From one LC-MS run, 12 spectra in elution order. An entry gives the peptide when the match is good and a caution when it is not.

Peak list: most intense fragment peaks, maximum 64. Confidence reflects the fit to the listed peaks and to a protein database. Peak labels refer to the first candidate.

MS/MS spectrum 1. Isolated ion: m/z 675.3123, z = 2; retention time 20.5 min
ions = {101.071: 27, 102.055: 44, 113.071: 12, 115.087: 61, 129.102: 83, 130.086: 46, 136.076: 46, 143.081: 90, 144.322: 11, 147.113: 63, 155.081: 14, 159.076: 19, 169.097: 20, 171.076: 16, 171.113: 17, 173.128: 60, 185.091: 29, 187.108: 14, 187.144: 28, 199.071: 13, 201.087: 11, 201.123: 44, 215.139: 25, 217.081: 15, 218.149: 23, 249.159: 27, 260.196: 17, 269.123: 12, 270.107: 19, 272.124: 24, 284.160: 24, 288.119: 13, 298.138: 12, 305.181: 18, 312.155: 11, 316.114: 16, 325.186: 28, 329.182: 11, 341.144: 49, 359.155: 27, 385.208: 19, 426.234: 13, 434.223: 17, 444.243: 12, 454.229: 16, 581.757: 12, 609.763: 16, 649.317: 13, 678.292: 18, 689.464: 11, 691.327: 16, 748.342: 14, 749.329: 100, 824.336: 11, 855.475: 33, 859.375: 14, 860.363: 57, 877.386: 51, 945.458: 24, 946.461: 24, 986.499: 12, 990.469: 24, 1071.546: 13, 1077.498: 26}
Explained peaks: 147.11: y1+, 260.20: y2+, 691.33: y6+, 171.11: b2+, 329.18: b4+, 860.36: b10+, 129.10: y1-H2O+, 130.09: y1-NH3+, 609.76: y13-H2O++, 102.06: E immonium
Plausible peptides:
  IGTGGGSESNDDIK, probability 90%
Backbone bonds with an ion: 6 of 13
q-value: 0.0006
Probable co-eluting peptide: AAESIQAEDESAK, 2+, precursor 674.82. Ions: 143.08: b2+, 218.15: y2+, 272.12: b3+, 305.18: y3+, 359.16: b4+, 434.22: y4+, 678.29: y6+, 749.33: y7+, 877.39: y8+, 990.47: y9+, 1077.50: y10+

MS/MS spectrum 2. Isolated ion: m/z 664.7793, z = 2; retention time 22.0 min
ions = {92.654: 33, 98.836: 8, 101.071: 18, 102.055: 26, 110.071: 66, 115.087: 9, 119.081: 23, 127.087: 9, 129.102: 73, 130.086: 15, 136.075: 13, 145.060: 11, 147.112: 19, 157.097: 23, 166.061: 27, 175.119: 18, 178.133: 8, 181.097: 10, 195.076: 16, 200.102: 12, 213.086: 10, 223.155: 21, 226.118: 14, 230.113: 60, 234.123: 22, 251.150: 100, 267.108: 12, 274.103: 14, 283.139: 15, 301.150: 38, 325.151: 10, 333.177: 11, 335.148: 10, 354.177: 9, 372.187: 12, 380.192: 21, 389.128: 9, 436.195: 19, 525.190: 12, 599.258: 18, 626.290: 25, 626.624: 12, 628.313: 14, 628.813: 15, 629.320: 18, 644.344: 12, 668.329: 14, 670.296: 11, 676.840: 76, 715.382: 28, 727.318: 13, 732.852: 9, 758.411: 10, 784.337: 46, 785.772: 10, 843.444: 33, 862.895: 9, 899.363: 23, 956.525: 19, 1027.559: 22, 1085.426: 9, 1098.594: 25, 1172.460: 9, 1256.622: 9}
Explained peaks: 175.12: y1+, 335.15: y2+, 436.20: y3+, 599.26: y4+, 670.30: y5+, 727.32: y6+, 784.34: y7+, 899.36: y8+, 1085.43: y10+, 1172.46: y11+, 157.10: b2+, 301.15: b4+, 226.12: b3-H2O+, 283.14: b4-H2O+, 129.10: a2+, 274.10: internal SGE, 389.13: internal SGED, 102.06: E immonium, 136.08: Y immonium
Plausible peptides:
  GVSGEDGGAYTC(cam)R, probability 99%
Backbone bonds with an ion: 11 of 12
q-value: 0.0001

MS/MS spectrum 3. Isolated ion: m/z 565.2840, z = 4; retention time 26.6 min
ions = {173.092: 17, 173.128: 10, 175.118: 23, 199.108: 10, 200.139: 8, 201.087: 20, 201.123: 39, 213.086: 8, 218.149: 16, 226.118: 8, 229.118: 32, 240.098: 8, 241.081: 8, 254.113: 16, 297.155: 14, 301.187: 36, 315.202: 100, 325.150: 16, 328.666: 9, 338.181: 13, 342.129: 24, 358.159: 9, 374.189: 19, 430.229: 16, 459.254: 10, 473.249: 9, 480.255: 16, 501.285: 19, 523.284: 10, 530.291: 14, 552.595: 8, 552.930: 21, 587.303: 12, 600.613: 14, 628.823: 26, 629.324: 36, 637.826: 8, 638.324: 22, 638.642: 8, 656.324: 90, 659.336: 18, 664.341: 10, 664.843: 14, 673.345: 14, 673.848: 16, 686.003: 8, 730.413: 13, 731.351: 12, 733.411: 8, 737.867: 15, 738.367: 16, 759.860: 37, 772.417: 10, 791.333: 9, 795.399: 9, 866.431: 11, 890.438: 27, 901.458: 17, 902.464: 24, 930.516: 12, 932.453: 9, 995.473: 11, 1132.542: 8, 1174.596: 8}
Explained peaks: 218.15: y2+, 315.20: y3+, 430.23: y4+, 656.32: y6+, 328.67: y6++, 480.26: b4+, 733.41: b6+, 473.25: b8++, 587.30: b10++, 637.83: b11++, 673.35: b12++, 737.87: b13++, 200.14: y2-H2O+, 201.12: y2-NH3+, 628.82: b11-H2O++, 664.34: b12-H2O++, 173.09: internal TA, 201.09: internal AE, 213.09: internal PD, 226.12: internal QP, 229.12: internal VE, 342.13: internal PED, 629.32: b11-H2O++ 13C, 664.84: b12-H2O++ 13C, 673.85: b12++ 13C, 738.37: b13++ 13C
Plausible peptides:
  LTQHPRPDVETAEQPEDPAK, probability 99%
Backbone bonds with an ion: 11 of 19
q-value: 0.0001

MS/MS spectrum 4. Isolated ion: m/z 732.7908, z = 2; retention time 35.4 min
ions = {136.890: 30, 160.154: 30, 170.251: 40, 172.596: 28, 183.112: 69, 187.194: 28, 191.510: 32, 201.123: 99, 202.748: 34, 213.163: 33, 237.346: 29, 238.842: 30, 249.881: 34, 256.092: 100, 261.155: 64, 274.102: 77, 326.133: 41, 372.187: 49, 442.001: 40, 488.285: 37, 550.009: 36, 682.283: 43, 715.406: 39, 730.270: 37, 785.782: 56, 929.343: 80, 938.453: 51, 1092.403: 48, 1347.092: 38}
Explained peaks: 682.28: y5+, 929.34: y7+, 1092.40: y8+, 274.10: b3+, 256.09: b3-H2O+
Plausible peptides:
  GTDVYC(cam)SPC(cam)YDK, probability 90%
Backbone bonds with an ion: 4 of 11
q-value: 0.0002

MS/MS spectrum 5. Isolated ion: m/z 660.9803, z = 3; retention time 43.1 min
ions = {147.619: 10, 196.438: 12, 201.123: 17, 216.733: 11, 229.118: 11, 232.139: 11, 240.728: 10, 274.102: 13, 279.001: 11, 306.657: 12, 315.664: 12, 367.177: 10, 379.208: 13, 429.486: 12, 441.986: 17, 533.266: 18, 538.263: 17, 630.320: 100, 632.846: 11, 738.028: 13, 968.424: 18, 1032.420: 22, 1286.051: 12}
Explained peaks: 533.27: y5+, 630.32: y6+, 315.66: y6++, 229.12: b2+, 538.26: b5+, 306.66: y6-H2O++, 201.12: a2+, 274.10: internal SEG
Plausible peptides:
  DLAHTPSQSEGLDPGTEAR, probability 60%
  another sequence or form, probability 40%

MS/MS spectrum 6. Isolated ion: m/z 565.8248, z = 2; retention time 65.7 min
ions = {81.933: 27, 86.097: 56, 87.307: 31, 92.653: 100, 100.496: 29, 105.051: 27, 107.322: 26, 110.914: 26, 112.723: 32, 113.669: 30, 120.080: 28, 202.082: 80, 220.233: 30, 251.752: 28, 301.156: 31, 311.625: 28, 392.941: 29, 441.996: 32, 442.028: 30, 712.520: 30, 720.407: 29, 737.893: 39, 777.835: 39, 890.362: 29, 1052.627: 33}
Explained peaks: 202.08: b2+, 301.16: b3+, 86.10: L/I immonium
Plausible peptides:
  SNVLQESLIK, probability 60%
  another sequence or form, probability 40%

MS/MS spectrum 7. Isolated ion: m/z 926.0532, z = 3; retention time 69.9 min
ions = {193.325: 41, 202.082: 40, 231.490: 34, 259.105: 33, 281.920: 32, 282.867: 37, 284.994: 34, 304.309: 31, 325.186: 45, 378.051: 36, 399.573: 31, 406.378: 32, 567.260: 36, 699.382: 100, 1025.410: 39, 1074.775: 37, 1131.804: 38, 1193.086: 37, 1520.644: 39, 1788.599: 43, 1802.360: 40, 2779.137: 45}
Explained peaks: 1025.41: y8+, 202.08: b2+, 259.11: b3+
Plausible peptides:
  NSGVEFNTEPSTGTQSDAC(cam)C(cam)VMEQK, probability 60%
  another sequence or form, probability 40%

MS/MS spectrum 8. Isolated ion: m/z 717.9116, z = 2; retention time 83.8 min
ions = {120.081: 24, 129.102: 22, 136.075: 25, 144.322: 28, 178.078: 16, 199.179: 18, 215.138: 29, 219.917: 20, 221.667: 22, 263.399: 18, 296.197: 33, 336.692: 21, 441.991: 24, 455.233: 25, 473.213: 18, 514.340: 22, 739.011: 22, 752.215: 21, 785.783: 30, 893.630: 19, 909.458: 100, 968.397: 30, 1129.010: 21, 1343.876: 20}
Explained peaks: 909.46: y8+, 455.23: y8++, 215.14: b2+, 296.20: b3-H2O+
Plausible peptides:
  LTVLVPPSPPVC(cam)R, probability 60%
  another sequence or form, probability 40%

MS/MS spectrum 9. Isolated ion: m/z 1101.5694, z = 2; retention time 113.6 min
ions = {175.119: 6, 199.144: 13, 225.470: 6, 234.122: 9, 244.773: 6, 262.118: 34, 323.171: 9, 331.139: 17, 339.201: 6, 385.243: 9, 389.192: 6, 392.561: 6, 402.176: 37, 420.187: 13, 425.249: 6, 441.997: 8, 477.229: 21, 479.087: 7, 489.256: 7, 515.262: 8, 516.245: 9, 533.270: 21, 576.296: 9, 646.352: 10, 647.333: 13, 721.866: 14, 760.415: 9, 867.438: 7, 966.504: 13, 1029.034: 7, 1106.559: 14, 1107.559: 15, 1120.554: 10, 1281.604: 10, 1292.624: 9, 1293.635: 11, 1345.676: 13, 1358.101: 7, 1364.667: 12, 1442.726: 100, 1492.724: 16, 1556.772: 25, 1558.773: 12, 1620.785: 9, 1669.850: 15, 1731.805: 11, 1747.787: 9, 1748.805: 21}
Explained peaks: 477.23: y5+, 576.30: y6+, 647.33: y7+, 760.42: y8+, 1120.55: y11+, 1345.68: y13+, 721.87: y14++, 1556.77: y15+, 1669.85: y16+, 262.12: b2+, 420.19: b4+, 533.27: b5+, 646.35: b6+, 331.14: b3-H2O+, 402.18: b4-H2O+, 515.26: b5-H2O+, 516.25: b5-NH3+, 234.12: a2+, 323.17: internal PPQ, 385.24: internal SAII
Plausible peptides:
  NFSAIINPPQSC(cam)ILAVGGSEK, probability 99%
Backbone bonds with an ion: 11 of 20
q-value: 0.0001

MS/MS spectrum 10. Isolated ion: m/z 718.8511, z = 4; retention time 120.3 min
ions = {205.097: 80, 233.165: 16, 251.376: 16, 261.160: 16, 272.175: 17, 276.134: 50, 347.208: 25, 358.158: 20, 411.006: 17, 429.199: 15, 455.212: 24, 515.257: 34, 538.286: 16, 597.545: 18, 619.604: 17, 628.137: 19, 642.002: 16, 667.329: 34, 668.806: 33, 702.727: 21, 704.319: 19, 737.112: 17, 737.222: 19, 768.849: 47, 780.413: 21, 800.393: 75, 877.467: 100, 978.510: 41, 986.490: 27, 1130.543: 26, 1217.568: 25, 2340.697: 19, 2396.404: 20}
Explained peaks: 538.29: y4+, 667.33: y5+, 780.41: y6+, 877.47: y7+, 978.51: y8+, 668.81: b11++, 704.32: b12++, 768.85: b13++, 1130.54: y20-NH3++, 358.16: internal LED, 455.21: internal PLED
Plausible peptides:
  VLHMDRNSYYGAESASITPLEDLYK, probability 90%
Backbone bonds with an ion: 8 of 24
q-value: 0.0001
Probable co-eluting peptide: FGAVFLWDSGSSVGDLSGHSK, 3+, precursor 718.35. Ions: 205.10: b2+, 276.13: b3+, 515.26: y5+, 800.39: y8+, 986.49: y10+, 1217.57: y13+

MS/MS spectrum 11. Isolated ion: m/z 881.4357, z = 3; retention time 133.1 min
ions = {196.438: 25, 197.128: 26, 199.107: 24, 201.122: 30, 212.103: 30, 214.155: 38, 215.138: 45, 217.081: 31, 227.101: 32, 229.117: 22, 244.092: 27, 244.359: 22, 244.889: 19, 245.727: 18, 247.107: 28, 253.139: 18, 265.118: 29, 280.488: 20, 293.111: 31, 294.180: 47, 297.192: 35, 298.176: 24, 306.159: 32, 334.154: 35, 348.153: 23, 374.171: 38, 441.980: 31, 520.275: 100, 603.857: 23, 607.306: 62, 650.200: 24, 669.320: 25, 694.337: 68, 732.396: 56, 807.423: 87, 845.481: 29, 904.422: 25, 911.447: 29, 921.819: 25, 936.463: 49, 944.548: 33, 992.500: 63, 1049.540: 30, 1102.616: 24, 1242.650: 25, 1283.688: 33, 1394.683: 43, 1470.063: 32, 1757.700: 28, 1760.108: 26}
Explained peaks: 294.18: y2+, 520.28: y4+, 607.31: y5+, 694.34: y6+, 807.42: y7+, 936.46: y8+, 1049.54: y9+, 215.14: b2+, 197.13: b2-H2O+, 298.18: b3-H2O+, 212.10: internal PGG, 374.17: internal PEF
Plausible peptides:
  ITTYTVDMPGGISEQLELSSPEFK, probability 90%
Backbone bonds with an ion: 8 of 23
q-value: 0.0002

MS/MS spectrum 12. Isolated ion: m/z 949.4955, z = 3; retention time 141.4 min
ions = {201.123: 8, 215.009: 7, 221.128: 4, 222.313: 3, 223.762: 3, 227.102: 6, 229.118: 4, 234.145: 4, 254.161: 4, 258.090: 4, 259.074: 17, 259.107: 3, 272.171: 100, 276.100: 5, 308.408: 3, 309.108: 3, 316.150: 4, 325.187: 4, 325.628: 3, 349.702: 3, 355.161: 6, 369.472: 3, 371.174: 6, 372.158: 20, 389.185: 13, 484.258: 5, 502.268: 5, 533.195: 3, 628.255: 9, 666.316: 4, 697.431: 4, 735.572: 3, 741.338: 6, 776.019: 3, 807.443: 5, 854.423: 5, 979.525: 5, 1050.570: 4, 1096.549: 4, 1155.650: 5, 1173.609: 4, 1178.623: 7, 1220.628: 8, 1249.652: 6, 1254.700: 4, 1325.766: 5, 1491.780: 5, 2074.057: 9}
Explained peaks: 272.17: y2+, 807.44: y7+, 979.53: y9+, 1050.57: y10+, 1178.62: y11+, 1249.65: y12+, 1491.78: y14+, 276.10: b2+, 389.19: b3+, 502.27: b4+, 254.16: y2-H2O+, 1220.63: y23-H2O++, 258.09: b2-H2O+, 259.07: b2-NH3+, 325.19: b3-CH4SO+, 371.17: b3-H2O+, 372.16: b3-NH3+, 484.26: b4-H2O+, 201.12: internal DL-CO, 227.10: internal PE, 229.12: internal DL, 355.16: internal PEQ, 628.26: internal PEQSAD
Plausible peptides:
  QM(ox)LLPEQSADLLLEAQAATGHIIDPR, probability 90%
Backbone bonds with an ion: 10 of 25
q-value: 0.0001

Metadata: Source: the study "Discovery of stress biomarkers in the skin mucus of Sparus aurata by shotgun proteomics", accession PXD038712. The material is from Sparus aurata. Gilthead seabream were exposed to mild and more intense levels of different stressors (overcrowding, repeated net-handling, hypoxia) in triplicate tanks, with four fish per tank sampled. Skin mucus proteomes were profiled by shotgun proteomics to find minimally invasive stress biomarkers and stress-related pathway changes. Sample conditions: material: skin mucus; treatment: hypoxia. Protease for the digest: trypsin. MS used: Q Exactive.